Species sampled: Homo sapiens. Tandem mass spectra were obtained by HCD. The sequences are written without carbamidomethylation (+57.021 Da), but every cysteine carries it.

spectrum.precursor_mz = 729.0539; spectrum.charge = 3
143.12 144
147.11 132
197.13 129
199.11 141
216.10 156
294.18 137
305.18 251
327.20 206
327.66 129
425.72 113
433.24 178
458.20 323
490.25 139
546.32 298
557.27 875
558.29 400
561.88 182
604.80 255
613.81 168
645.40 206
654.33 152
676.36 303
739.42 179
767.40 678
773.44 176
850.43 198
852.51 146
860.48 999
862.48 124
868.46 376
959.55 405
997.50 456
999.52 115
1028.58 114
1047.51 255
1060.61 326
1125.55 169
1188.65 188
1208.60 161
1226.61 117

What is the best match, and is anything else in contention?
1. RGEDVPLTEQTVSQVLQSAK (high)

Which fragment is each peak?
y8+ = 860.48, b5+ = 557.27, b7+ = 767.40, b9+ = 997.50, y9+ = 959.55, b8+ = 868.46, y10+ = 1060.61, b4+ = 458.20, y5+ = 546.32, b11-H2O++ = 604.80, y3+ = 305.18, y6+ = 645.40, b8-H2O+ = 850.43, y11+ = 1188.65, y4+ = 433.24, y7+ = 773.44, b10+ = 1125.55, b11++ = 613.81, b11-H2O+ = 1208.60, SQ internal = 216.10, b6+ = 654.33, b9-H2O++ = 490.25, y1+ = 147.11, b6++ = 327.66, VP internal = 197.13, b11+ = 1226.61, b8-H2O++ = 425.72

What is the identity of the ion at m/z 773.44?
Identity of m/z 773.44: y7+ - the last 7 residues (QVLQSAK), charge 1+.

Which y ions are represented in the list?
y1, y3, y4, y5, y6, y7, y8, y9, y10 and y11.

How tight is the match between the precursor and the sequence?
Error +0.6 ppm vs. calculated m/z 729.0535.